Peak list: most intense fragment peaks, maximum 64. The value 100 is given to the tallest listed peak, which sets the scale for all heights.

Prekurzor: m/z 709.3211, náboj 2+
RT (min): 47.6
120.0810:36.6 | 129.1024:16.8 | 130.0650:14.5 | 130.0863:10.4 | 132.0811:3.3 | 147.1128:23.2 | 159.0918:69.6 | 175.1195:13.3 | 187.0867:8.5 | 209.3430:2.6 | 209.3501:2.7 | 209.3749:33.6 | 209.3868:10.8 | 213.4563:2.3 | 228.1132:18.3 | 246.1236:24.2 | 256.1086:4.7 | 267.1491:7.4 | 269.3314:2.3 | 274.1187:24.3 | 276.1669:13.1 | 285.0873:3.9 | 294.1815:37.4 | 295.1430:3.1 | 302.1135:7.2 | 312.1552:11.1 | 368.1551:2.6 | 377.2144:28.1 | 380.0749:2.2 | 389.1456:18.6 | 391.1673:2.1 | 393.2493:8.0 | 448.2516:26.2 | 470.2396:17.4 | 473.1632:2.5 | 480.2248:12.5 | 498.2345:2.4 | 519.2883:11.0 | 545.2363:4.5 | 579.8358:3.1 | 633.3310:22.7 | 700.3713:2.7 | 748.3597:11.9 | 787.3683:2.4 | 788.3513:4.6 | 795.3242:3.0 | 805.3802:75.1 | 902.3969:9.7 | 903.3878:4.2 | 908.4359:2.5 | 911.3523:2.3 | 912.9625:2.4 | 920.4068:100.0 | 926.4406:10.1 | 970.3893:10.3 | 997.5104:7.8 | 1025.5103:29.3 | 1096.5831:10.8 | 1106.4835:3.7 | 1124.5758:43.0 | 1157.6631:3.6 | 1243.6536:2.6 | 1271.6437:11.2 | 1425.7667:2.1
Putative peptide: (pyro)-QISWDGDNAATTR (high)
Calculated mass: 1416.6270 Da | Mass error: +0.5 ppm | Share of listed intensity explained: 58% | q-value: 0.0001 | Organism: Synechocystis sp. | Neutral mass: 1416.628 Da | Order taken from the database: Q1-S3
Identified fragments: immonium W at 159.0918; y1 at 175.1195; int(SW-CO) at 246.1236; int(SW-H2O) at 256.1086; int(SW) at 274.1187; y2 at 276.1669; int(WD) at 302.1135; b3 at 312.1552; y3 at 377.2144; int(SWD) at 389.1456; y4 at 448.2516; a4 at 470.2396; b4-H2O at 480.2248; b4 at 498.2345; y5 at 519.2883; y10-NH3^2 at 545.2363; y6 at 633.3310; y7 at 748.3597; y8-H2O at 787.3683; y8-NH3 at 788.3513; y8 at 805.3802; y9-H2O at 902.3969; y9-NH3 at 903.3878; y9 at 920.4068; b9 at 970.3893; y10 at 1106.4835

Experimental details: The sample was obtained from Synechocystis sp. PCC 6803 substr. GT-I. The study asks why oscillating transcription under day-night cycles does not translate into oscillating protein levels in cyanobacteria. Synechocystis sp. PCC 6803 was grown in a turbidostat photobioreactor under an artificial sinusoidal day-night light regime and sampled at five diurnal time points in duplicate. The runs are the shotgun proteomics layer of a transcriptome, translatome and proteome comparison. Cleavage enzyme: trypsin. The peptide ions were fragmented by HCD; the mass spectrometer was Q Exactive HF.